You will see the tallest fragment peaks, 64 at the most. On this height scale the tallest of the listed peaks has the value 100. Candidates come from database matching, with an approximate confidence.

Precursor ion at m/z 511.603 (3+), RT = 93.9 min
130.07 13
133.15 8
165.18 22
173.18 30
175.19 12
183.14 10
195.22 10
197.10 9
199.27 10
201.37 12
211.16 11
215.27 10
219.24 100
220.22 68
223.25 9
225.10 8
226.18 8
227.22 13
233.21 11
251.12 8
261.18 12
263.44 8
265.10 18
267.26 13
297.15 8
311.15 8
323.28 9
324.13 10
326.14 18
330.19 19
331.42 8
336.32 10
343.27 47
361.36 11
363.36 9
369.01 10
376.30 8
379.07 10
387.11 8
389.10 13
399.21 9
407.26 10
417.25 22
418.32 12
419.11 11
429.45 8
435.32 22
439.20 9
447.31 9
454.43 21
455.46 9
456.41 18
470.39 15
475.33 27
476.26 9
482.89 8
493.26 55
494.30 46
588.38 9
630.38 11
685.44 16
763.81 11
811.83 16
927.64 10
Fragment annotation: [(175.19, "y1"), (343.27, "y3"), (456.41, "y4"), (685.44, "y6"), (927.64, "y8"), (330.19, "b3"), (493.26, "b4"), (183.14, "b2-H2O"), (475.33, "b4-H2O"), (588.38, "b5-H2O"), (173.18, "a2"), (476.26, "b4-H2O iso1")]
Suggested sequence: SLEYLLENDLPAR (very high, 99%)
Mods: none
Molecular formula: C68H109N17O23
Intensity explained: 26%
Cleavages seen: 7 of 12
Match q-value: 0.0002

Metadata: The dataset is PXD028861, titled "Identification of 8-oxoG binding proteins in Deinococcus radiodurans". Sample from Deinococcus radiodurans R1 = ATCC 13939 = DSM 20539. Cleavage enzyme: trypsin. Fragmented by HCD. Fragment m/z values are accurate only to about 0.5.